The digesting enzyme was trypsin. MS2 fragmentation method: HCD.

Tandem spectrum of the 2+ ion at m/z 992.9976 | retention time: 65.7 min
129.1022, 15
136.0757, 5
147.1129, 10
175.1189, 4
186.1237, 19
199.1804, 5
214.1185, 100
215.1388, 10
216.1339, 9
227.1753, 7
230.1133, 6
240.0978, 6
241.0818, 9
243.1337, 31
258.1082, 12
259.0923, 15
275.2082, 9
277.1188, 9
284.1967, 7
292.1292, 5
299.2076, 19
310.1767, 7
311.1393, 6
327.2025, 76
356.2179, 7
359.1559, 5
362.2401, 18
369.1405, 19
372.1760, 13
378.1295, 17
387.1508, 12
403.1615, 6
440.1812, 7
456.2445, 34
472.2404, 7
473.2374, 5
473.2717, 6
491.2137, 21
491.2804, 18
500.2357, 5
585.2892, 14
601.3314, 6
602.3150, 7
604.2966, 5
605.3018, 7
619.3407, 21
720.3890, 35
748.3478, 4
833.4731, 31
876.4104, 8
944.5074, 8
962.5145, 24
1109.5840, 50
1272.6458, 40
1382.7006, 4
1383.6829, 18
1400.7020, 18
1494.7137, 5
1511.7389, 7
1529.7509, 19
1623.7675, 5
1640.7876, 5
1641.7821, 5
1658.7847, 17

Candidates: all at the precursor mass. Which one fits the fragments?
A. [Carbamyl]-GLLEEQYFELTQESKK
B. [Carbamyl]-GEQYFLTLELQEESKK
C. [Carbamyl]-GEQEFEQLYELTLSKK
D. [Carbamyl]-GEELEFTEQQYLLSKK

Best fit: A

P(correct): 0.99
Assigned peaks:
129.1022: y1-H2O
136.0757: Imm-Y
147.1129: y1
186.1237: a2
199.1804: internal-LL-CO
214.1185: b2
215.1388: internal-LT
216.1339: internal-SK
227.1753: internal-LL
230.1133: internal-TQ
240.0978: internal-EQ-H2O
241.0818: internal-EE-H2O
243.1337: internal-LE
258.1082: internal-EQ
259.0923: internal-EE
275.2082: y2
277.1188: internal-FE
292.1292: internal-QY
299.2076: a3
311.1393: internal-YF
327.2025: b3
356.2179: internal-LLE
359.1559: internal-TQE
362.2401: y3
369.1405: internal-EEQ-H2O
372.1760: internal-LEE
387.1508: internal-EEQ
440.1812: internal-YFE
456.2445: b4
472.2404: internal-ELTQ
473.2374: internal-QESK
473.2717: y4-H2O
491.2804: y4
500.2357: internal-LEEQ
585.2892: b5
601.3314: y5-H2O
602.3150: y5-NH3
619.3407: y5
720.3890: y6
833.4731: y7
876.4104: b7
944.5074: y8-H2O
962.5145: y8
1109.5840: y9
1272.6458: y10
1382.7006: y11-H2O
1383.6829: y11-NH3
1400.7020: y11
1494.7137: b12
1511.7389: y12-H2O
1529.7509: y12
1623.7675: b13
1640.7876: y13-H2O
1641.7821: y13-H2O+i
1658.7847: y13